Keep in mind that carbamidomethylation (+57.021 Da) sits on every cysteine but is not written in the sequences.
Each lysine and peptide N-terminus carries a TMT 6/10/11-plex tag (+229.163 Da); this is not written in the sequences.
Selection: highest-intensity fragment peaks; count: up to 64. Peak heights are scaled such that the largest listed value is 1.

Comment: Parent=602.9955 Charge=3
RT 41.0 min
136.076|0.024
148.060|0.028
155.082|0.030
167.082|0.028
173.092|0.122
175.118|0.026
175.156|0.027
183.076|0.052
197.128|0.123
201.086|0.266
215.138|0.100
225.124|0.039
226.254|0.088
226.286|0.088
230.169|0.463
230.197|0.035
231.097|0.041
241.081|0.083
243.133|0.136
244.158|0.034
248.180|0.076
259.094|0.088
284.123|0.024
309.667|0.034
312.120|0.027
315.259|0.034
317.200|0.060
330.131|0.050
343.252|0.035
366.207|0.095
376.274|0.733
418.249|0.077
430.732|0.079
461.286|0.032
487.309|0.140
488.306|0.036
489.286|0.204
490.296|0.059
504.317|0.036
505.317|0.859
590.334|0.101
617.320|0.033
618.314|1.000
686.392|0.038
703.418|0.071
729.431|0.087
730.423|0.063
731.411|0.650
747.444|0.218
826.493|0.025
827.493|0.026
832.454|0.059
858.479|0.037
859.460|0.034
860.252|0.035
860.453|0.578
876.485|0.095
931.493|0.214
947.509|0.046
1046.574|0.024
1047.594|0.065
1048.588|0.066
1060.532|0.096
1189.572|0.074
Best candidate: STAELEAEELEK (prob. 0.99)
Mods: only the fixed ones | Precursor error: -1.0 ppm | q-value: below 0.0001 | Precursor neutral mass: 1805.965 Da
Fragment matches:
136.076|0.024 [unknown]
148.060|0.028 [unknown]
155.082|0.030 [internal TA-H2O]
167.082|0.028 [unknown]
173.092|0.122 [internal TA]
175.118|0.026 [unknown]
175.156|0.027 [unknown]
183.076|0.052 [internal AE-H2O]
197.128|0.123 [unknown]
201.086|0.266 [internal AE]
215.138|0.100 [internal EL-CO]
225.124|0.039 [internal EL-H2O]
226.254|0.088 [unknown]
226.286|0.088 [unknown]
230.169|0.463 [tag ion]
230.197|0.035 [unknown]
231.097|0.041 [internal EE-CO]
241.081|0.083 [internal EE-H2O]
243.133|0.136 [internal EL]
244.158|0.034 [y2-H2O++]
248.180|0.076 [unknown]
259.094|0.088 [internal EE]
284.123|0.024 [unknown]
309.667|0.034 [unknown]
312.120|0.027 [internal EAE-H2O]
315.259|0.034 [unknown]
317.200|0.060 [b1]
330.131|0.050 [internal EAE]
343.252|0.035 [unknown]
366.207|0.095 [unknown]
376.274|0.733 [y1]
418.249|0.077 [b2]
430.732|0.079 [unknown]
461.286|0.032 [a3]
487.309|0.140 [y2-H2O]
488.306|0.036 [unknown]
489.286|0.204 [b3]
490.296|0.059 [unknown]
504.317|0.036 [unknown]
505.317|0.859 [y2]
590.334|0.101 [unknown]
617.320|0.033 [unknown]
618.314|1.000 [unknown]
686.392|0.038 [unknown]
703.418|0.071 [a5]
729.431|0.087 [y4-H2O]
730.423|0.063 [y4-NH3]
731.411|0.650 [b5]
747.444|0.218 [y4]
826.493|0.025 [unknown]
827.493|0.026 [unknown]
832.454|0.059 [a6]
858.479|0.037 [y5-H2O]
859.460|0.034 [y5-NH3]
860.252|0.035 [unknown]
860.453|0.578 [b6]
876.485|0.095 [y5]
931.493|0.214 [b7]
947.509|0.046 [unknown]
1046.574|0.024 [unknown]
1047.594|0.065 [unknown]
1048.588|0.066 [unknown]
1060.532|0.096 [b8]
1189.572|0.074 [b9]

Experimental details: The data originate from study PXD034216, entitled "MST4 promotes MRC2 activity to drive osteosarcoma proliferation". The analysed material came from Homo sapiens. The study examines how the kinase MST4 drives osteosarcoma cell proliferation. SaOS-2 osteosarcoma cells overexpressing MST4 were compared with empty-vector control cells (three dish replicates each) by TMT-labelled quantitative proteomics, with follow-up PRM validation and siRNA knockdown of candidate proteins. Digested with trypsin. Recorded with HCD fragmentation (instrument: Orbitrap Fusion).